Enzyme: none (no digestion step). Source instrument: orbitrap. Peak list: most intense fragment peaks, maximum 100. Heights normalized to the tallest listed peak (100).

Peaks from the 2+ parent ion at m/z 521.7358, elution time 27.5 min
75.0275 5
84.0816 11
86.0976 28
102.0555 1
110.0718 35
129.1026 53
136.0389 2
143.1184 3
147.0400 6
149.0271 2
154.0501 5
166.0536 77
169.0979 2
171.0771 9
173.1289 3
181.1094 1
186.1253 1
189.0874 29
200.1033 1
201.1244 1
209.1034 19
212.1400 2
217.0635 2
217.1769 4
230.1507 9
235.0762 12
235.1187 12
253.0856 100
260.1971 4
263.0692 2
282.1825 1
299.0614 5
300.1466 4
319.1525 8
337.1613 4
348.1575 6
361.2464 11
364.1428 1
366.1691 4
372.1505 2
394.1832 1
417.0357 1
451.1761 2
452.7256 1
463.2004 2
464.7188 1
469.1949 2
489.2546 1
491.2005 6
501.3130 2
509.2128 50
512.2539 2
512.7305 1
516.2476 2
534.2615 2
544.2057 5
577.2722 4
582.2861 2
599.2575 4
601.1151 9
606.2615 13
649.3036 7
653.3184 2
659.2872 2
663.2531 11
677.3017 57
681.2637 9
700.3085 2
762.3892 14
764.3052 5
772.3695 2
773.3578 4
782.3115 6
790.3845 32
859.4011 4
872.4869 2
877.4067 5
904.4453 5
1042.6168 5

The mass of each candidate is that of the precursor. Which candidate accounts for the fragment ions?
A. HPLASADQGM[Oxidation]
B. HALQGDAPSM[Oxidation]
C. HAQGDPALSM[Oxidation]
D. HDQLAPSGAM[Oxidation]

It is C, HAQGDPALSM[Oxidation]. Counting the matched b and y ions gives 3 for A, 5 for B, 12 for C and 3 for D.

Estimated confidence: very high
Ion assignments:
* 86.10 = imm. L/I
* 102.06 = y1-CH4SO
* 110.07 = imm. H
* 166.05 = y1
* 169.10 = PA internal
* 173.13 = LS-CO internal
* 181.11 = a2
* 189.09 = y2-CH4SO
* 200.10 = AQ internal
* 201.12 = LS internal
* 209.10 = b2
* 235.08 = y2-H2O
* 253.09 = y2
* 282.18 = PAL internal
* 319.15 = b3-H2O
* 337.16 = b3
* 348.16 = y3-H2O
* 366.17 = y3
* 372.15 = AQGD internal
* 394.18 = b4
* 491.20 = b5-H2O
* 509.21 = b5
* 512.73 = p-H2O^2+
* 516.25 = y5-H2O
* 534.26 = y5
* 606.26 = b6
* 649.30 = a7
* 659.29 = b7-H2O
* 677.30 = b7
* 762.39 = a8
* 772.37 = b8-H2O
* 773.36 = b8-NH3
* 790.38 = b8
* 859.40 = b9-H2O
* 877.41 = b9
Another precursor seems to contribute: HPM[Oxidation]SPDTKL [z=2] - b2 235.12, y2 260.20, y3 361.25, b6 681.26, b7 782.31, y8 904.45